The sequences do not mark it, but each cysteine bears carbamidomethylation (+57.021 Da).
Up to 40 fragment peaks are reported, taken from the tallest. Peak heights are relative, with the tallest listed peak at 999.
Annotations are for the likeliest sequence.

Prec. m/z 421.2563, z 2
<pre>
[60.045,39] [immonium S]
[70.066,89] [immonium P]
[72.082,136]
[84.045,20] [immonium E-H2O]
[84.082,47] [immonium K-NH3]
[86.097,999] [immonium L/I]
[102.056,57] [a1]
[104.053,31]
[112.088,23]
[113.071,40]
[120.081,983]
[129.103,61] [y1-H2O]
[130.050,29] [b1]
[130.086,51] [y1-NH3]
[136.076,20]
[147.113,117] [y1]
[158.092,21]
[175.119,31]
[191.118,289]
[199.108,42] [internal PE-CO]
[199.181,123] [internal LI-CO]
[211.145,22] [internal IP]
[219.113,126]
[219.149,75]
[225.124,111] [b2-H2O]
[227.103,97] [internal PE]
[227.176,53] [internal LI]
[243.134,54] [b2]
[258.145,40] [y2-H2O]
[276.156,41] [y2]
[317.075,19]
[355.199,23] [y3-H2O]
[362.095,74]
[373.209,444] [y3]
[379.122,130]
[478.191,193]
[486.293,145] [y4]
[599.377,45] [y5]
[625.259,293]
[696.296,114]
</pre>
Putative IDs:
* (+42.01)-SLIIPEK [high]
Mods: acetylation on the N-terminus
Mass error: +2.8 ppm
Explained intensity: 51%
Bond coverage: 6 of 6
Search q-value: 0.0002
Neutral mass: 840.498 Da

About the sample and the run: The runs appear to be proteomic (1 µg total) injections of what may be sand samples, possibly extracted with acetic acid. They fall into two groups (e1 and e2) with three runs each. The digest was prepared with trypsin. The fragments were produced by HCD.